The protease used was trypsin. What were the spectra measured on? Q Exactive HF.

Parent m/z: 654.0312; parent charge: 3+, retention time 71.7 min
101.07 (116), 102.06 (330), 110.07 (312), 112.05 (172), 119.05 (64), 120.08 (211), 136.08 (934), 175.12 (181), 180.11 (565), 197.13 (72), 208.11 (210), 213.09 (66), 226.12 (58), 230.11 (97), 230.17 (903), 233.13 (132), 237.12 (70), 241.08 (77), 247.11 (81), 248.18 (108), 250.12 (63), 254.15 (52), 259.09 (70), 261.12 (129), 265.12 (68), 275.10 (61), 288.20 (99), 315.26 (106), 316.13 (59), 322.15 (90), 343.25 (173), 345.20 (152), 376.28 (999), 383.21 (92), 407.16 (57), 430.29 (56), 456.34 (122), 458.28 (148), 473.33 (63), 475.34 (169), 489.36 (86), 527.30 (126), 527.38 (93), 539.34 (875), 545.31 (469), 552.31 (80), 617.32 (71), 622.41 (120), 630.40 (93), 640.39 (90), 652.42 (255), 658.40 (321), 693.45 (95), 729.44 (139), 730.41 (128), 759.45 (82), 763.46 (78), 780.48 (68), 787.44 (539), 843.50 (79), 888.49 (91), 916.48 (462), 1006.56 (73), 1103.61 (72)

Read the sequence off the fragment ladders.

Precursor neutral mass is 1959.072 Da (m/z 654.0312, charge state 3+).

y-ion series, C-terminus onward, starting at 19.018 (water plus a proton):
y1 376.28: +357.26 = K(+229.16)
y2 539.34: +163.06 = Y
y3 652.42: +113.08 = L/I
y4 780.48: +128.06 = Q
From: last y ion; to: whole peptide (MH+); difference: 1179.60 = unidentified residues

With a proton (1.007) as the starting point, the b ladder from the N-terminus reads:
b1 345.20: +344.19 = D with the terminal +229.16
b2 458.28: +113.08 = L/I
b3 545.31: +87.03 = S
b4 658.40: +113.09 = L/I
b5 787.44: +129.04 = E
b6 916.48: +129.04 = E

From b 916.48, y 780.48 and the neutral mass: 264.13 = a mass that would fit T + Y

Partial sequence: (+229.16)-DLSLEE<gap 264.13>QLYK(+229.16). Read L as L or I.

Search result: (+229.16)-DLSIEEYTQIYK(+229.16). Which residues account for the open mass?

264.13 Da is YT, whose residues add up to 264.111.
Peptide mass: 1959.061 Da (calculated).

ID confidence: 0.99
Matched peaks: 376.28 y1, 539.34 y2, 652.42 y3, 780.48 y4, 345.20 b1, 458.28 b2, 545.31 b3, 658.40 b4, 787.44 b5, 916.48 b6, 763.46 y4-NH3, 527.30 b3-H2O, 640.39 b4-H2O, 430.29 a2, 630.40 a4, 759.45 a5, 888.49 a6, 230.11 internal TQ, 237.12 internal YT-CO, 241.08 internal EE-H2O, 247.11 internal YT-H2O, 259.09 internal EE, 265.12 internal YT, 101.07 imm(Q), 102.06 imm(E), 136.08 imm(Y), 230.17 whole tag